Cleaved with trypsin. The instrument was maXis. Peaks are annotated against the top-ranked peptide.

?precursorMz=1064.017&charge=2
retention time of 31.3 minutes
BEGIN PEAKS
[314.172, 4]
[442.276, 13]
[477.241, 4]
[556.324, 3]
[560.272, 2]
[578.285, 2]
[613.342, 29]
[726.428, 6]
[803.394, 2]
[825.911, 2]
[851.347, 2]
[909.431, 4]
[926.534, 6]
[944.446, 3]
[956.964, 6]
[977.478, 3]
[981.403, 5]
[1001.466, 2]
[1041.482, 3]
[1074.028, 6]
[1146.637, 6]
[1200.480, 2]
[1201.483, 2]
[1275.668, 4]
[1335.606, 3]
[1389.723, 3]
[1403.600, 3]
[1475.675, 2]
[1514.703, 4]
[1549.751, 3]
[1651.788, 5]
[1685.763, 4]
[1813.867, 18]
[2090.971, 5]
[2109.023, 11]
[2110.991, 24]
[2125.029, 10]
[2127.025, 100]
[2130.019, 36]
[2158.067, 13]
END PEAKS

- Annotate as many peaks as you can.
  442.276,y4
556.324,y5 +N
613.342,y6 +G
726.428,y7 +I
926.534,y9 +SL
1146.637,y11 +GY
1275.668,y12 +E
1389.723,y13 +N
1549.751,y14 +C(cam)
825.911,y15^2 +T
1813.867,y16 +Y
956.964,y17^2 +V
314.172,b3 +N(deam)VV
477.241,b4 +Y
578.285,b5 +T
981.403,b8 +C(cam)NE
1201.483,b10 +GY
1514.703,b13 +SLI
1685.763,b15 +GN
560.272,b5-18
2127.025,parent

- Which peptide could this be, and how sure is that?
  N(deam)VVYTC(cam)NEGYSLIGNPVAR [high, 98%]

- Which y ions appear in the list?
  y4, y5, y6, y7, y9, y11, y12, y13, y14, y15, y16 and y17.

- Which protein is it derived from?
  Complement component C7 (C7, P10643), residues 594 to 612.

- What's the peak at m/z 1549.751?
  It is y14 at m/z 1549.751: the last 14 residues (CNEGYSLIGNPVAR), charge 1+.

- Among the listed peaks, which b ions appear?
  b3, b4, b5, b8, b10, b13 and b15.